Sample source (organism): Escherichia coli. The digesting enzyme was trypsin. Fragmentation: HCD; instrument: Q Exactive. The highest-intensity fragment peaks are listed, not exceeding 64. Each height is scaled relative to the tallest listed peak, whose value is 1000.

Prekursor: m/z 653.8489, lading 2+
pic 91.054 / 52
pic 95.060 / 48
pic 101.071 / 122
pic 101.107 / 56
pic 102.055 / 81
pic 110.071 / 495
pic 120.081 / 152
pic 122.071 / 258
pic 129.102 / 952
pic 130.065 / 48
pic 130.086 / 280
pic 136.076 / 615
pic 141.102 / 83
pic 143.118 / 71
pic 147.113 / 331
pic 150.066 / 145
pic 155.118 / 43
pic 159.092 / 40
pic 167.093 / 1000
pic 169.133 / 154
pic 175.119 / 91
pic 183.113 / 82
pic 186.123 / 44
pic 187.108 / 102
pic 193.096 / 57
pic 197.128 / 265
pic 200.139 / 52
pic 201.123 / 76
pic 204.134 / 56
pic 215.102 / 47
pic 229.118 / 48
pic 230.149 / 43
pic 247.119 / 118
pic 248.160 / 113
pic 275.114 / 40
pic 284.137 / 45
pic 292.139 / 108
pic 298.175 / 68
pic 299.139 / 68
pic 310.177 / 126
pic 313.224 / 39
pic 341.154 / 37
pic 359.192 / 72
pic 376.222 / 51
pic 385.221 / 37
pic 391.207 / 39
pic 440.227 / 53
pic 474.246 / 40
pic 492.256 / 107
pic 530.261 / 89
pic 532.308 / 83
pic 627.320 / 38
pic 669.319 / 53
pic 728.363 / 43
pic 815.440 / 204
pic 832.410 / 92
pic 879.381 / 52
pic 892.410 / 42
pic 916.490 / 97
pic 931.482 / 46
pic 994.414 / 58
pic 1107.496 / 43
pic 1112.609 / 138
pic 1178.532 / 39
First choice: [+57.0215]-HPVTPWGVQTK - 65%; else H[+57.0215]PVTPWGVQTK - 25%
Observed mass: 1305.683 Da
Peaks accounted for, assuming the first:
pic 91.054 / 52 n/a
pic 95.060 / 48 n/a
pic 101.071 / 122 Imm-Q
pic 101.107 / 56 Imm-K
pic 102.055 / 81 n/a
pic 110.071 / 495 Imm-H
pic 120.081 / 152 n/a
pic 122.071 / 258 n/a
pic 129.102 / 952 y1-18
pic 130.065 / 48 n/a
pic 130.086 / 280 y1-17
pic 136.076 / 615 n/a
pic 141.102 / 83 n/a
pic 143.118 / 71 n/a
pic 147.113 / 331 y1
pic 150.066 / 145 n/a
pic 155.118 / 43 n/a
pic 159.092 / 40 Imm-W
pic 167.093 / 1000 a1
pic 169.133 / 154 int PV-28
pic 175.119 / 91 n/a
pic 183.113 / 82 int VT-18
pic 186.123 / 44 n/a
pic 187.108 / 102 n/a
pic 193.096 / 57 n/a
pic 197.128 / 265 int PV
pic 200.139 / 52 n/a
pic 201.123 / 76 int VT
pic 204.134 / 56 n/a
pic 215.102 / 47 n/a
pic 229.118 / 48 n/a
pic 230.149 / 43 y2-18
pic 247.119 / 118 n/a
pic 248.160 / 113 y2
pic 275.114 / 40 n/a
pic 284.137 / 45 int PW
pic 292.139 / 108 b2
pic 298.175 / 68 int PVT
pic 299.139 / 68 n/a
pic 310.177 / 126 n/a
pic 313.224 / 39 n/a
pic 341.154 / 37 n/a
pic 359.192 / 72 y3-17
pic 376.222 / 51 y3
pic 385.221 / 37 n/a
pic 391.207 / 39 b3
pic 440.227 / 53 int PWGV
pic 474.246 / 40 b4-18
pic 492.256 / 107 b4
pic 530.261 / 89 n/a
pic 532.308 / 83 y5
pic 627.320 / 38 n/a
pic 669.319 / 53 n/a
pic 728.363 / 43 n/a
pic 815.440 / 204 y7
pic 832.410 / 92 b7
pic 879.381 / 52 n/a
pic 892.410 / 42 n/a
pic 916.490 / 97 y8
pic 931.482 / 46 b8
pic 994.414 / 58 n/a
pic 1107.496 / 43 n/a
pic 1112.609 / 138 y10
pic 1178.532 / 39 n/a